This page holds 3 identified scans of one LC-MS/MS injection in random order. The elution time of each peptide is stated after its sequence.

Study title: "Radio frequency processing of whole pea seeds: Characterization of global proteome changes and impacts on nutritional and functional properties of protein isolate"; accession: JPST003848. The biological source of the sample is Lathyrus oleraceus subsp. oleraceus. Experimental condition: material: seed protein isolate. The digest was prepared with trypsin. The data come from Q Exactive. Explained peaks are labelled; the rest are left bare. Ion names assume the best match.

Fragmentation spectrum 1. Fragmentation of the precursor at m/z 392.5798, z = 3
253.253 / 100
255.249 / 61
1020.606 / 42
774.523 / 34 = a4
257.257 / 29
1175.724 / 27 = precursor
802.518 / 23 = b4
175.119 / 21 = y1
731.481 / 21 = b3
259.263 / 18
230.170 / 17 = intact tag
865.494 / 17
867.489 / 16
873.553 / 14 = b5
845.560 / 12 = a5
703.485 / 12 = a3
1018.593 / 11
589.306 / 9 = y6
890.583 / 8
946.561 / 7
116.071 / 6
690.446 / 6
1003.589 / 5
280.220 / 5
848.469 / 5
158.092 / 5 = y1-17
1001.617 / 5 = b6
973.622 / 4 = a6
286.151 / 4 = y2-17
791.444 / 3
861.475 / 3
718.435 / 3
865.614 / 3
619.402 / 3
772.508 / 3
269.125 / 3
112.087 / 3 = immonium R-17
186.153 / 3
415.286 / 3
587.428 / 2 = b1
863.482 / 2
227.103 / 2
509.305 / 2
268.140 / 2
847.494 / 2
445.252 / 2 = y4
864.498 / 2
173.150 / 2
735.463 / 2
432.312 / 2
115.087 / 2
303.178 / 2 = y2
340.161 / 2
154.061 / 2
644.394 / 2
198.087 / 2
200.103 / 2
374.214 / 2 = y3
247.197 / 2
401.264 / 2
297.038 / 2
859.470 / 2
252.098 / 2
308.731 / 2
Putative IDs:
  [+229.1629]-K[+229.1629]GSAAQR - almost certain, 98%
RT: 4.4 min

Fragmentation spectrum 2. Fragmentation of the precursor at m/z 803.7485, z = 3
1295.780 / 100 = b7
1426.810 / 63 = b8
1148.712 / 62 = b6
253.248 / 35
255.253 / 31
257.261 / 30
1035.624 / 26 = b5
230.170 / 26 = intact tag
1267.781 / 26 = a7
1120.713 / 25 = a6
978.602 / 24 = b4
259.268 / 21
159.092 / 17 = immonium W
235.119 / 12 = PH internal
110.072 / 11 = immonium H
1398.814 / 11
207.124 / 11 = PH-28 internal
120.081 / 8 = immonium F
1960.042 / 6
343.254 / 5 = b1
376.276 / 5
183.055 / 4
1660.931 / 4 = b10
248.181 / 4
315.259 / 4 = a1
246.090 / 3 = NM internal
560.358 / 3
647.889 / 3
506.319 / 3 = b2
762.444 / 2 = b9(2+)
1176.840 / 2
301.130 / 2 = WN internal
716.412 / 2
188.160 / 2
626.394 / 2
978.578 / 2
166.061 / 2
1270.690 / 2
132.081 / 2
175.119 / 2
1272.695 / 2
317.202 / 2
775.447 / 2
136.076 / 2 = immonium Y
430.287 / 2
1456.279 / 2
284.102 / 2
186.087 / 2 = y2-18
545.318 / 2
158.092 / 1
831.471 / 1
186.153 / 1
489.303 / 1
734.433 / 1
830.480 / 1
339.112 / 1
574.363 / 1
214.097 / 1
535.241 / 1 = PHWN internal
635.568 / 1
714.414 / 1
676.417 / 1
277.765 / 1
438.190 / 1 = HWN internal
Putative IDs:
  [+229.1629]-LYK[+229.1629]DGIFMPHWNMNAN - almost certain, 99%
RT: 69.0 min

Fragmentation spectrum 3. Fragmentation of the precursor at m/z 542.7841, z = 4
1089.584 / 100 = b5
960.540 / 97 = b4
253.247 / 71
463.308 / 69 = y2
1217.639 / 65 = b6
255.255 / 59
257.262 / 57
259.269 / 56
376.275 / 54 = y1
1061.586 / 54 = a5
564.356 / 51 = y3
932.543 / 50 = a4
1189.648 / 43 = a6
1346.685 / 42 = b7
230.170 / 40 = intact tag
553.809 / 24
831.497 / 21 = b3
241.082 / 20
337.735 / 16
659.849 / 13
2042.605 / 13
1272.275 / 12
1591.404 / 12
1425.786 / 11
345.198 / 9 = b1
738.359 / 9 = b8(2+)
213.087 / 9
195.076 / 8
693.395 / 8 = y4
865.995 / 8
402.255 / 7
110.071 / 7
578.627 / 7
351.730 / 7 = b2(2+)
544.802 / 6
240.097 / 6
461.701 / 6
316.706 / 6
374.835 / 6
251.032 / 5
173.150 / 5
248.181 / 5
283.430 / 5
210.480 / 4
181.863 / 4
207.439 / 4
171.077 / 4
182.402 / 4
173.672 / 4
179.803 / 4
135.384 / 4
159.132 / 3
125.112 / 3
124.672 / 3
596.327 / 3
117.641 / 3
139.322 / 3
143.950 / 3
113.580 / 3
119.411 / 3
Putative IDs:
  [+229.1629]-DK[+229.1629]EEEQEEETSK[+229.1629] - almost certain, 99%
RT: 27.7 min